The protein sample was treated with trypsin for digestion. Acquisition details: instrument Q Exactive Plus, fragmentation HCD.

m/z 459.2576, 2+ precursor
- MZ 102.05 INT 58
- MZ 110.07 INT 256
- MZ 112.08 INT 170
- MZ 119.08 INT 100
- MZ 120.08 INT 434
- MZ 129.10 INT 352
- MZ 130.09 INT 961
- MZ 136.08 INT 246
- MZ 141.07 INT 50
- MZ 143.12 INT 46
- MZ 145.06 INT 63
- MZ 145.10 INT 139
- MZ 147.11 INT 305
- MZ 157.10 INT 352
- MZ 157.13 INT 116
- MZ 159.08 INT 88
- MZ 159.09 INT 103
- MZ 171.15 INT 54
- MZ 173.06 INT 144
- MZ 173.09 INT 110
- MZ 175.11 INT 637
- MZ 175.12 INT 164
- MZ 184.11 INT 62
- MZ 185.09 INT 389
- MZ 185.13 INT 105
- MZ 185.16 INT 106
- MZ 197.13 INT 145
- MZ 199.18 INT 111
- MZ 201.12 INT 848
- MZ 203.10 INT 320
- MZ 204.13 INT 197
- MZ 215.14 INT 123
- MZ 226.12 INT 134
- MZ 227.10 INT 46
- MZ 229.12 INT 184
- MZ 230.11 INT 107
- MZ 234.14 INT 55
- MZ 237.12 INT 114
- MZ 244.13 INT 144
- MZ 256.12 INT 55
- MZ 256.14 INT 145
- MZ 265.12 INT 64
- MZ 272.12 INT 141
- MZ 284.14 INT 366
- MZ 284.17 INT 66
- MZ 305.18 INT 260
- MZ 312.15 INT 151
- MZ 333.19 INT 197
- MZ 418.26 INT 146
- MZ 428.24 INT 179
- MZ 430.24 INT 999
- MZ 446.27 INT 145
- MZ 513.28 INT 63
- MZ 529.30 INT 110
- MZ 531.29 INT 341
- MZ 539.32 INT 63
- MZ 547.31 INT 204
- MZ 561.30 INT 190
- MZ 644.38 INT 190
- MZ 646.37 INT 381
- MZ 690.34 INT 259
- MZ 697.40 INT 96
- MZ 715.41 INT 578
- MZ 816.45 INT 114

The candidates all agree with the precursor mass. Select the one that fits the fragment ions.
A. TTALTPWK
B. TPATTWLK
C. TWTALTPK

A: TTALTPWK.

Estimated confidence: very strong
Annotated peaks: 129.10 -> y1-H2O+; 130.09 -> y1-NH3+; 147.11 -> y1+; 159.09 -> immonium W; 175.11 -> a2+; 185.09 -> b2-H2O+; 203.10 -> b2+; 333.19 -> y2+; 430.24 -> y3+; 513.28 -> y4-H2O+; 531.29 -> y4+; 644.38 -> y5+; 697.40 -> y6-H2O+; 715.41 -> y6+; 816.45 -> y7+